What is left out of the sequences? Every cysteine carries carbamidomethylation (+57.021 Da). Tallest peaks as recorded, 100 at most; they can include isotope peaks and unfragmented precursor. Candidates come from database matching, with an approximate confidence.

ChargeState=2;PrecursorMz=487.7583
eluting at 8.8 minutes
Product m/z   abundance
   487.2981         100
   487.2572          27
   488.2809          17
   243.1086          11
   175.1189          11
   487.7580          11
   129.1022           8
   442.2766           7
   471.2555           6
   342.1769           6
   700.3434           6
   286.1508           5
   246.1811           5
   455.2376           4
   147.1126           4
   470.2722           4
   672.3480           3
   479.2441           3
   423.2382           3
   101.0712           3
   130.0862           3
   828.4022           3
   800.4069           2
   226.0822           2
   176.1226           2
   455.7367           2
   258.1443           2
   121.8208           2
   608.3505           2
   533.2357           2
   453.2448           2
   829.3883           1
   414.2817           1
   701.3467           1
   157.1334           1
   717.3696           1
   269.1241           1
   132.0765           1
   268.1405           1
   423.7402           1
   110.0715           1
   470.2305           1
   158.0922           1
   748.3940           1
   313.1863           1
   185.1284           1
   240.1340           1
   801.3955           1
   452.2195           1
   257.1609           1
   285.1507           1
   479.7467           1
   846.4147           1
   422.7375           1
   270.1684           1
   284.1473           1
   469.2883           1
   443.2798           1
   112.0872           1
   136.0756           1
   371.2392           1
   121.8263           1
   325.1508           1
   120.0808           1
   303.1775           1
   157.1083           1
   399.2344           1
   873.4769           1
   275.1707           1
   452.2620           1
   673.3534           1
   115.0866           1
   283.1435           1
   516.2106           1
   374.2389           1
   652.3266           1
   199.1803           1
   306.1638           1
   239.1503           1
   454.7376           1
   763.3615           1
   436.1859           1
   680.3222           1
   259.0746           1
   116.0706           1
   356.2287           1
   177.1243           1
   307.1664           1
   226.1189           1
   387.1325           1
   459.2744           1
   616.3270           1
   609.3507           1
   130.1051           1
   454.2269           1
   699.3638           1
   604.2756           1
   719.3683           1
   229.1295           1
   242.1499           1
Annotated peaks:
147.1126 → y1 +K
436.1859 → y3 +CQ[Deamidated]
533.2357 → y4 +P
604.2756 → y5 +A
371.2392 → b3 +RTI
442.2766 → b4 +A
270.1684 → b5^2 +P
699.3638 → b6 +C
828.4022 → b7 +Q[Deamidated]
129.1022 → y1-H2O
130.0862 → y1-NH3
258.1443 → y2-H2O
516.2106 → y4-NH3
414.2817 → a4
800.4069 → a7
479.2441 → precursor-NH3^2
487.7580 → precursor^2
387.1325 → PCQ[Deamidated] internal
112.0872 → imm. R-NH3
130.1051 → y1-H2O iso1
443.2798 → b4 iso1
479.7467 → precursor-NH3^2 iso1
Suggested sequence: RTIAPCQ[Deamidated]K, probability 95%
Modified residues: deamidation on Q7; Chemical formula: C40H71N13O13S; Error: +0.6 ppm; Bond coverage: 5 of 7; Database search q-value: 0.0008; From protein: Stress-70 protein, mitochondrial (HSPA9, P38646); Organism: Homo sapiens; Stretches of unproven order: R1-I3

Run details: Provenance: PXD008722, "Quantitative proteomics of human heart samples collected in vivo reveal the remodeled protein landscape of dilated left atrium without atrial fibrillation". Sample origin: Homo sapiens. Sample details: material: right atrium biopsy; clinical group: mitral valve regurgitation; fraction: 11. The peptides come from proteins digested with trypsin. Fragmentation by HCD; spectra measured on Q Exactive.